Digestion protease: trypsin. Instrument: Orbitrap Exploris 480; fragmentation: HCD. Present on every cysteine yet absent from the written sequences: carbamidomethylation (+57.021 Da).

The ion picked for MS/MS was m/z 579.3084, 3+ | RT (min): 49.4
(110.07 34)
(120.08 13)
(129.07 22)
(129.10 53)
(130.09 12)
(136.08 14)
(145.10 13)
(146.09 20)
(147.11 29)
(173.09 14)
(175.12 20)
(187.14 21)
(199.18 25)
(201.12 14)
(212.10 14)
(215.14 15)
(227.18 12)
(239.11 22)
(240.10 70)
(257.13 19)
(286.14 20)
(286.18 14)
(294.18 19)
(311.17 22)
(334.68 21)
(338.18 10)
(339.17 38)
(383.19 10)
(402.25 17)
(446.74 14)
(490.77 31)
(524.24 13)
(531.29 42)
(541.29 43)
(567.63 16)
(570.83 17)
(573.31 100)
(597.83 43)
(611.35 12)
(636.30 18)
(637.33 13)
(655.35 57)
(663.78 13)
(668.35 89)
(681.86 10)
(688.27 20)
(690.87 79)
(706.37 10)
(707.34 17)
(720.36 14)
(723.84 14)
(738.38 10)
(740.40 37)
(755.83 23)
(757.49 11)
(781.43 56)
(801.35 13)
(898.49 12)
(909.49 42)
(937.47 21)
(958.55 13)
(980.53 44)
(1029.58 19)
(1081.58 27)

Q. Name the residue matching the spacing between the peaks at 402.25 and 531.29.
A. The residue mass of glutamate (E) is 129.04, which matches the gap of 129.04.

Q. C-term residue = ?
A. Arginine, R.

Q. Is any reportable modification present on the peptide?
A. Nope.

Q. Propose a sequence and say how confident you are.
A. QQVADLTAQLHELNR [99%]

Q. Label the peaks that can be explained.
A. 175.12: y1 | 402.25: y3 | 531.29: y4 | 668.35: y5 | 334.68: y5^2 | 781.43: y6 | 909.49: y7 | 980.53: y8 | 490.77: y8^2 | 1081.58: y9 | 541.29: y9^2 | 597.83: y10^2 | 690.87: y12^2 | 740.40: y13^2 | 257.13: b2 | 446.74: y7-17^2 | 681.86: y12-18^2 | 239.11: b2-18 | 240.10: b2-17 | 338.18: b3-18 | 339.17: b3-17 | 524.24: b5-18 | 637.33: b6-18 | 738.38: b7-18 | 937.47: b9-18 | 573.31: precursor-18^3 | 145.10: int(TA-28) | 173.09: int(TA) | 187.14: int(LT-28) | 215.14: int(LT) | 286.14: int(VAD) | 286.18: int(LTA) | 110.07: imm(H)

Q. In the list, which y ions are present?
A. y1, y3, y4, y5, y6, y7, y8, y9, y10, y12 and y13.

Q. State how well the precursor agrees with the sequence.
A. Calculation gives m/z 579.3077, hence an error of +1.2 ppm.

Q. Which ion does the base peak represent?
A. m/z 573.31 is labelled precursor-18^3, which refers to the whole peptide after loss of water.

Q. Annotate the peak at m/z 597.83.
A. The peak at m/z 597.83 is assigned to y10^2, which represents the last 10 residues (LTAQLHELNR), charge 2+.